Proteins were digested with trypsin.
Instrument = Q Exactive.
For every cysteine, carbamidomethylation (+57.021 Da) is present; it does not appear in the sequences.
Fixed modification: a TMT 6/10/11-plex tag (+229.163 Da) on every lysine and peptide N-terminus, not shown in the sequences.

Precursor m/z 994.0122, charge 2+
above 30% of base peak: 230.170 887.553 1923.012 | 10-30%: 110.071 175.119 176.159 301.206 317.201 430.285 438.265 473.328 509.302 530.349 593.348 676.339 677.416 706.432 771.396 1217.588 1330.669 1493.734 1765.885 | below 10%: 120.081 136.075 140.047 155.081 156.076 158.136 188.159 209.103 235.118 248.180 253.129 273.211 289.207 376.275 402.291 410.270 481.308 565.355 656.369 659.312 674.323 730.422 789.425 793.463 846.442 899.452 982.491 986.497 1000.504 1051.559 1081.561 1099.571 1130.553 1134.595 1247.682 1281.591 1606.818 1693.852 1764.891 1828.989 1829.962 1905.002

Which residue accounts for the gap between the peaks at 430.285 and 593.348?
The interval measures 163.063 and matches tyrosine (Y), residue mass 163.063.

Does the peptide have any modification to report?
Yes; oxidation on M10.

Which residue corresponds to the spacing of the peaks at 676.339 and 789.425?
The step is 113.086; leucine or isoleucine (L/I) has residue mass 113.084 and matches it.

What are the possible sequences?
SIYLSGGGSM[+15.9949]IPGFAER
Match probability: 99%
Could also be: none close

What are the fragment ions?
m/z 175.119: y1
m/z 676.339: y6
m/z 789.425: y7
m/z 1281.591: y13
m/z 317.201: b1
m/z 430.285: b2
m/z 593.348: b3
m/z 706.432: b4
m/z 793.463: b5
m/z 1051.559: b9
m/z 659.312: y6-17
m/z 1130.553: y12-64
m/z 1217.588: y13-64
m/z 1330.669: y14-64
m/z 1493.734: y15-64
m/z 1606.818: y16-64
m/z 1134.595: b10-64
m/z 1247.682: b11-64
m/z 289.207: a1
m/z 402.291: a2
m/z 565.355: a3
m/z 120.081: imm. F
m/z 136.075: imm. Y
m/z 230.170: whole tag

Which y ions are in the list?
y1, y6, y7 and y13.